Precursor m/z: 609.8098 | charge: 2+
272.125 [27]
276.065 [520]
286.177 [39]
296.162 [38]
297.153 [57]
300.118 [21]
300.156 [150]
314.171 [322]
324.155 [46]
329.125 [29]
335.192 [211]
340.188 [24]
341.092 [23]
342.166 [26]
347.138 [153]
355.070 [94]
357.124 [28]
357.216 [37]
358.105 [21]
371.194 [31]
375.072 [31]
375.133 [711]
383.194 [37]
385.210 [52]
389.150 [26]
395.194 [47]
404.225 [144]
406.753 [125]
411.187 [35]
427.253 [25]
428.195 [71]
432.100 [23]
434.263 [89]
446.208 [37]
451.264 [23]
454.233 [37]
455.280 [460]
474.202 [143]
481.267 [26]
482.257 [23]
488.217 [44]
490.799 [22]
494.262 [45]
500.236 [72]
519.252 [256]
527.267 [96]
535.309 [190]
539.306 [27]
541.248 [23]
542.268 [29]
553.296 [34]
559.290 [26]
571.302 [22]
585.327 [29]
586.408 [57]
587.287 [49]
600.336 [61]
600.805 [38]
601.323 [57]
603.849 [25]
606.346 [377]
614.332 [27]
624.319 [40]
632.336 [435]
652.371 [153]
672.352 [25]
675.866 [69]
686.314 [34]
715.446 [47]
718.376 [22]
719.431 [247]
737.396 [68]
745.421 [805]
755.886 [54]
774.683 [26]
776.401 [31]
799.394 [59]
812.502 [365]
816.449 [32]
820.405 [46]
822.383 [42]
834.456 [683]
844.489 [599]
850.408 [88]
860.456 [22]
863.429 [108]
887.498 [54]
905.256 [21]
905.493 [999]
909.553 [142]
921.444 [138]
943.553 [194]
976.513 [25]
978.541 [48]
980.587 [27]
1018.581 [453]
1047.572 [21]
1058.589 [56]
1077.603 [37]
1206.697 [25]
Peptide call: C(+57.02)DVVLIDTAGR (0.50); else C(+57.02)DVVIIDTAGR (0.50)
I/L variants: identical fragment masses.
Ion assignments for the leading candidate: 276.065 b2, 347.138 a3, 357.124 b3-H2O, 375.133 b3, 404.225 y4, 427.253 internal-DVVL, 446.208 a4, 474.202 b4, 519.252 y5, 559.290 a5, 587.287 b5, 600.805 precursor-H2O^2+, 614.332 y6-H2O, 632.336 y6, 745.421 y7, 844.489 y8, 943.553 y9, 1058.589 y10
Probably co-isolated: AEIADLATVTSK/2 at m/z 609.83, with 314.171 b3, 335.192 y3, 385.210 b4, 434.263 y4, 500.236 b5, 535.309 y5, 606.346 y6, 719.431 y7, 834.456 y8, 905.493 y9, 1018.581 y10

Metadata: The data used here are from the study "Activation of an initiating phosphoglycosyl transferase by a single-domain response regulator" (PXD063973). Species sampled: Myxococcus xanthus DK 1622. Cells grown exponentially in 1% CTT broth; whole-cell SLS lysis, trypsin digest and DIA, or biotin labelling, streptavidin pull-down and on-bead digest with DDA; nanoLC C18, Orbitrap Exploris 480, HCD. Sample conditions: strain: DK1622 background; material: cells. Cleavage enzyme: trypsin. The mass spectrometer used was Orbitrap Exploris 480, with HCD as the fragmentation method.